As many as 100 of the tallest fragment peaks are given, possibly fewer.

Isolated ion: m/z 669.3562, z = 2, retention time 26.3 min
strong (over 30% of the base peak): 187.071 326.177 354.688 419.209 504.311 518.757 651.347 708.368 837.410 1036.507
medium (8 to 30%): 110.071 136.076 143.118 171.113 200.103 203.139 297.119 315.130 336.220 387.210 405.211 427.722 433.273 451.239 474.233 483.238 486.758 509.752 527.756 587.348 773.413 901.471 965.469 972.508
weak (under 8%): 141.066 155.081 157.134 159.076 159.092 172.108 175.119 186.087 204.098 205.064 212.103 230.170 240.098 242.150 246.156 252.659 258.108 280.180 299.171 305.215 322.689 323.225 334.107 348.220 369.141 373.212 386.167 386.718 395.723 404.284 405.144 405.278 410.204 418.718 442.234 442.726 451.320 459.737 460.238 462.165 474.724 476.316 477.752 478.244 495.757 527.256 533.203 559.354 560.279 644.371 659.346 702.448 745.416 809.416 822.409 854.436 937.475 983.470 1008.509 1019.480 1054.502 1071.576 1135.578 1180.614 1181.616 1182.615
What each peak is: 203.139 y2, 242.150 int(AVA), 297.119 int(GEQ-H2O), 299.171 int(QAV), 305.215 cleaved tag, 315.130 int(GEQ), 334.107 int(M(ox)GE), 386.167 int(GEQA), 405.144 int(AM(ox)GE), 405.278 a1, 433.273 b1, 462.165 int(M(ox)GEQ), 476.316 a2, 504.311 b2, 587.348 b3-CH4SO, 644.371 b4-CH4SO, 651.347 b3, 708.368 b4, 773.413 b5-CH4SO, 809.416 a5, 837.410 b5, 901.471 b6-CH4SO, 937.475 a6, 965.469 b6, 972.508 b7-CH4SO, 1008.509 a7, 1019.480 b7-NH3, 1036.507 b7, 1071.576 b8-CH4SO, 1135.578 b8
Ranked matches:
  (tmtpro)-QAM(ox)GEQAVAL [0.99]
Modifications: a TMTpro tag on the N-terminus and oxidation on M3 | Precursor mass error: -0.2 ppm | Precursor neutral mass: 1336.698 Da

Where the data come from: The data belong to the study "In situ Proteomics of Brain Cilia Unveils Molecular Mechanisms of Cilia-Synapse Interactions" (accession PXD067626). Organism(s): Mus musculus. Streptavidin bead enrichment of biotinylated proteins, on-bead trypsin digestion, TMTpro labelling, pooling, high-pH reversed-phase fractionation (6 or 12 fractions); nanoLC on Accucore C18 with FAIMS on Orbitrap Exploris 480 or Ascend, HCD MS2. Recorded for this sample: extract: streptavidin-enriched biotinylated proteins; fraction: fraction 4. Proteolytic enzyme: trypsin. Fragmentation was carried out by HCD.